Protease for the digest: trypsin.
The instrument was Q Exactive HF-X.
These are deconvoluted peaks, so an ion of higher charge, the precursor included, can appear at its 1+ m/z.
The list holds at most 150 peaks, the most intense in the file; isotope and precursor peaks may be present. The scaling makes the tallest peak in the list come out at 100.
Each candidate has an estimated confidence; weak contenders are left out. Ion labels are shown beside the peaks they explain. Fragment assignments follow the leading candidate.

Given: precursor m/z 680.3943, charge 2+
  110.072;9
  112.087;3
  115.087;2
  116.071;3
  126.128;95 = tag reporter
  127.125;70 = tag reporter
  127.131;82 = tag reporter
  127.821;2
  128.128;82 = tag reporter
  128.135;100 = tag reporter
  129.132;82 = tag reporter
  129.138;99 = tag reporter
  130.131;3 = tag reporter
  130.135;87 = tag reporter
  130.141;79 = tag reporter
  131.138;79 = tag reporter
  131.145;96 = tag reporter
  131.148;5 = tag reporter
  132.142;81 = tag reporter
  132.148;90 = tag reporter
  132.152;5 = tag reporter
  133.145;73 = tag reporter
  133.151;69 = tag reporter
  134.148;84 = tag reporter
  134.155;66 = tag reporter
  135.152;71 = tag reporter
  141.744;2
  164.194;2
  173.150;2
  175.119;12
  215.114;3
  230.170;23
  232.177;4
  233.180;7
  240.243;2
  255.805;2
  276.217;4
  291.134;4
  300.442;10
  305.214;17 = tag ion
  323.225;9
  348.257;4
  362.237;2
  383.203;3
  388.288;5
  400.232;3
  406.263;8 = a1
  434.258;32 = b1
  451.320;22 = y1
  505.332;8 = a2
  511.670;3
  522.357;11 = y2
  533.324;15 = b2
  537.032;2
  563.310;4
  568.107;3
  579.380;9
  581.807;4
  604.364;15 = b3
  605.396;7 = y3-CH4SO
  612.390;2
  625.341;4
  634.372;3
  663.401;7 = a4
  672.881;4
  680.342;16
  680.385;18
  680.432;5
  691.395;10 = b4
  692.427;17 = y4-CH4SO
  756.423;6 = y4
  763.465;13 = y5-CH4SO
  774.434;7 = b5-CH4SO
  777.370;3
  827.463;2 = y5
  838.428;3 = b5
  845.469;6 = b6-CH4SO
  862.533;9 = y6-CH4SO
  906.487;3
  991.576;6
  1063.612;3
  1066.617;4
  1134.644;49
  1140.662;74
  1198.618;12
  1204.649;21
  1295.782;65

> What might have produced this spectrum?
1. (+304.21)-EVASM(+15.99)AK(+304.21) (prob. 99%)

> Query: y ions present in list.
y1, y2, y4 and y5.

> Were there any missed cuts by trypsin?
The peptide contains none.

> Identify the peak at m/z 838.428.
m/z 838.428, ion b5, the first 5 residues (EVASM), charge 1+.

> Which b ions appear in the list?
b1, b2, b3, b4 and b5.